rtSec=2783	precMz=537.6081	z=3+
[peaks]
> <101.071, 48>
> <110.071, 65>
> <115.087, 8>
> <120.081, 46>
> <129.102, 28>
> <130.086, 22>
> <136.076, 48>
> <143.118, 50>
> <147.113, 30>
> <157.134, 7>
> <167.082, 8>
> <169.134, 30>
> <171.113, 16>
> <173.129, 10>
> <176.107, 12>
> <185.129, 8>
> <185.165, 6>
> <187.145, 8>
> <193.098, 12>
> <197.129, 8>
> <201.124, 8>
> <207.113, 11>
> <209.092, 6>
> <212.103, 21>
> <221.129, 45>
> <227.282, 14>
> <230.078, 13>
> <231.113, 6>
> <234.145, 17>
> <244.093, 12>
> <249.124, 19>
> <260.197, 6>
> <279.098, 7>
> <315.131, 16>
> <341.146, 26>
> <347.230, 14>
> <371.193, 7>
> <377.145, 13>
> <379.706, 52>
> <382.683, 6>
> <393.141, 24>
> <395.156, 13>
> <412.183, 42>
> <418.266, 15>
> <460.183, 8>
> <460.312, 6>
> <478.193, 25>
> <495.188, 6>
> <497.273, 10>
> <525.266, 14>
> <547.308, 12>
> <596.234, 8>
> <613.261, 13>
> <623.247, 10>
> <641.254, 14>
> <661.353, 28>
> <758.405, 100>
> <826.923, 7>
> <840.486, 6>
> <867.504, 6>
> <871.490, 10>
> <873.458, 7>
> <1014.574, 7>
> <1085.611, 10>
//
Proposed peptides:
1) TFNDYVLPNEALSK, very high
Modified residues: none
Formula: C73H111N17O24
Theoretical neutral mass: 1609.7988 Da
Precursor mass error: +2.3 ppm
Bond coverage: 11 of 13
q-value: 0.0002
Specificity: one end was not made by the enzyme
What each peak is:
147.113,y1+
234.145,y2+
347.230,y3+
418.266,y4+
547.308,y5+
661.353,y6+
758.405,y7+
379.706,y7++
871.490,y8+
249.124,b2+
478.193,b4+
641.254,b5+
129.102,y1-H2O+
130.086,y1-NH3+
201.124,y4-NH3++
371.193,y7-NH3++
231.113,b2-H2O+
460.183,b4-H2O+
623.247,b5-H2O+
221.129,a2+
613.261,a5+
157.134,int(AL-CO)
185.129,int(AL)
212.103,int(PN)
230.078,int(ND)
244.093,int(NE)
279.098,int(DY)
315.131,int(NEA)
341.146,int(PNE)
377.145,int(FND)
393.141,int(NDY)
412.183,int(PNEA)
525.266,int(PNEAL)
120.081,Imm-F
136.076,Imm-Y

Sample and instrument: The proteins had been digested by trypsin. The spectra were recorded with HCD fragmentation.